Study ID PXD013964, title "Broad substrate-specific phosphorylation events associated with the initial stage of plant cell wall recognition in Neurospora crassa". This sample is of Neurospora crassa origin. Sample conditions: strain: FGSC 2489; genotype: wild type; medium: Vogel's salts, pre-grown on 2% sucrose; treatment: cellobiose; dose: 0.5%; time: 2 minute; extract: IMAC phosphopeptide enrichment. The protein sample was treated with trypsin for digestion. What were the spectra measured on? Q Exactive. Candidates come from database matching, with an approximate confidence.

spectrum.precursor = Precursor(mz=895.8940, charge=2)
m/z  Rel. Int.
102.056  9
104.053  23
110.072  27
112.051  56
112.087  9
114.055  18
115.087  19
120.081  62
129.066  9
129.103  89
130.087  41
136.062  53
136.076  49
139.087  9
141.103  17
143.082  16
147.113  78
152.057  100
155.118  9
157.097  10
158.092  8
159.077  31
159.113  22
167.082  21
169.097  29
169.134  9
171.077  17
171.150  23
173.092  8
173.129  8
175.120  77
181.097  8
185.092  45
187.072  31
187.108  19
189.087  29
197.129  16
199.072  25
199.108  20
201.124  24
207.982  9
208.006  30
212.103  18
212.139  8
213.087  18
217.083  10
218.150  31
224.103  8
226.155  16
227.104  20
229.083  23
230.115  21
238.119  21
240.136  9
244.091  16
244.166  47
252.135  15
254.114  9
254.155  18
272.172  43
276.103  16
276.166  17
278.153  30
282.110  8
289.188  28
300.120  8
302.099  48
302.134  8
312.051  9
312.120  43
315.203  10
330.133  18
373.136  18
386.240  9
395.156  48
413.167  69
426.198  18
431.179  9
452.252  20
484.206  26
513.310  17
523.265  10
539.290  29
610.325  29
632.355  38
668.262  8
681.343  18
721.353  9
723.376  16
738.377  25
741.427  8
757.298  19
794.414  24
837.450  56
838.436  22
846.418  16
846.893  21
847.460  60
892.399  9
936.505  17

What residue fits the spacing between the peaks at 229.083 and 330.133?
The gap equals 101.050 and corresponds to threonine (T), which has a residue mass of 101.048.

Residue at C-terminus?
Lysine, K.

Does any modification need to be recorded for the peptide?
Yes, the following: acetylation on the N-terminus and phosphorylation on S6.

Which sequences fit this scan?
[Acetyl]-ADTTAS[Phospho]DAVVQASYAAK [probable]; else [Acetyl]-ADTT[Phospho]ASDAVVQASYAAK [outside chance]

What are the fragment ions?
147.11: y_1+, 218.15: y_2+, 289.19: y_3+, 452.25: y_4+, 539.29: y_5+, 610.33: y_6+, 738.38: y_7+, 837.45: y_8+, 936.51: y_9+, 114.06: b_1+, 229.08: b_2+, 330.13: b_3+, 431.18: b_4+, 129.10: y_1-H2O+, 130.09: y_1-NH3+, 201.12: y_2-NH3+, 721.35: y_7-NH3+, 312.12: b_3-H2O+, 413.17: b_4-H2O+, 484.21: b_5-H2O+, 757.30: b_8-H3PO4+, 302.13: a_3+, 846.89: p-H3PO4++, 136.08: immonium Y

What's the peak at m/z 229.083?
m/z 229.083 = b_2+; the first 2 residues (AD), charge 1+.

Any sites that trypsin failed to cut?
None.